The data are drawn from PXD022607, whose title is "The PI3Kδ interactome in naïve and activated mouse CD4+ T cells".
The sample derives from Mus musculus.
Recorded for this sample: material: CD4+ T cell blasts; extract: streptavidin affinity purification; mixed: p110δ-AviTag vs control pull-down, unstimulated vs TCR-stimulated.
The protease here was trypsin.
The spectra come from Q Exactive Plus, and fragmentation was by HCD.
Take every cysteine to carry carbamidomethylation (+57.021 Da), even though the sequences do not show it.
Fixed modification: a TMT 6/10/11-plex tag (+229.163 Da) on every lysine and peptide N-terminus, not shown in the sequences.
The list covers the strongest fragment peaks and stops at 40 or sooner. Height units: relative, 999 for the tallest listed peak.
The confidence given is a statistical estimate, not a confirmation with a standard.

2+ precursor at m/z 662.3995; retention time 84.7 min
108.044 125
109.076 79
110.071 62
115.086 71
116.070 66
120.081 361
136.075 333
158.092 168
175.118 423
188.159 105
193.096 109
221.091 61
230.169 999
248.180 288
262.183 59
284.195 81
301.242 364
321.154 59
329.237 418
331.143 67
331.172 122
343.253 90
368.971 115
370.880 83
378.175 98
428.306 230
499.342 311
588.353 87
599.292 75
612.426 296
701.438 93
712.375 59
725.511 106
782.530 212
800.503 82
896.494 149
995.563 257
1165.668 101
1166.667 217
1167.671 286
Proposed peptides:
1) VVALLGFGYR (confidence 99%)
PTMs: only the fixed ones
Intensity explained: 70%
Bond coverage: 7 of 9
From protein: Bcl-2 homologous antagonist/killer (Bak1, O08734)
Taxon: Mus musculus
Neutral mass: 1322.784 Da
Residues whose order the peaks leave open: F7-Y9
Ions assigned:
mz,ion
175.118,y1+
599.292,y5+
712.375,y6+
896.494,y8+
995.563,y9+
329.237,b1+
428.306,b2+
499.342,b3+
612.426,b4+
725.511,b5+
782.530,b6+
158.092,y1-NH3+
321.154,y2-NH3+
378.175,y3-NH3+
301.242,a1+
193.096,internal GY-CO
221.091,internal GY
284.195,internal VAL
120.081,imm(F)
136.075,imm(Y)
230.169,whole tag